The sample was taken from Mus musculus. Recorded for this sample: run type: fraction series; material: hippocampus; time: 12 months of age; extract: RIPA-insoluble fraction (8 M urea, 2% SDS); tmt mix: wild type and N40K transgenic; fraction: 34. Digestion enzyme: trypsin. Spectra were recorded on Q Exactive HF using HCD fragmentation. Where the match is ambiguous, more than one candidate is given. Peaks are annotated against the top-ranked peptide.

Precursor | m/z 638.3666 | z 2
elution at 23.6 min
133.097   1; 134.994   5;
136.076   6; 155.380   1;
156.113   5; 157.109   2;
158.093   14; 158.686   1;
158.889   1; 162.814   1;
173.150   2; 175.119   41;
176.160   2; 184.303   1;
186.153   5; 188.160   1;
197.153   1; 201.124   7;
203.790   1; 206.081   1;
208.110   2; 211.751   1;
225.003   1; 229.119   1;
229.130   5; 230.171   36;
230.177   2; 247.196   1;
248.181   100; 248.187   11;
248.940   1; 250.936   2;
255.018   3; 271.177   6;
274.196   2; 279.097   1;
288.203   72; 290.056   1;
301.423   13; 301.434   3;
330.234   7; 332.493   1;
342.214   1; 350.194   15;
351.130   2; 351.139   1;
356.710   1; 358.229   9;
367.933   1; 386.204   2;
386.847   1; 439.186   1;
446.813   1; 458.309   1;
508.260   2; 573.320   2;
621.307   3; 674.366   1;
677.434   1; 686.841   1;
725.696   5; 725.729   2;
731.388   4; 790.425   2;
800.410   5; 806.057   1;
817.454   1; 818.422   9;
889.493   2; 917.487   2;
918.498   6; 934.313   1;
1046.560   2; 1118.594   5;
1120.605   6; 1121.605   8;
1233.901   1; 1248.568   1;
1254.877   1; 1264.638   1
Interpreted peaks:
mz,ion
175.12,y1
230.17,whole tag
158.09,y1-NH3
358.23,b1
818.42,b6
330.23,a1
918.50,y9
800.41,b6-H2O
229.13,y2-NH3
731.39,b5
917.49,b7
889.49,a7
573.32,b3
157.11,y1-H2O
790.43,a6
817.45,y8
674.37,b4
342.21,y3-NH3
458.31,y4
Ranked matches:
  [+229.1629]-QTNTGSVLAR | very high, 99%
Modifications: a TMT 6/10/11-plex tag on the N-terminus | Theoretical neutral mass: 1274.7146 Da | Matched intensity: 31% | Backbone bonds with an ion: 8 of 9 | Taxon: Mus musculus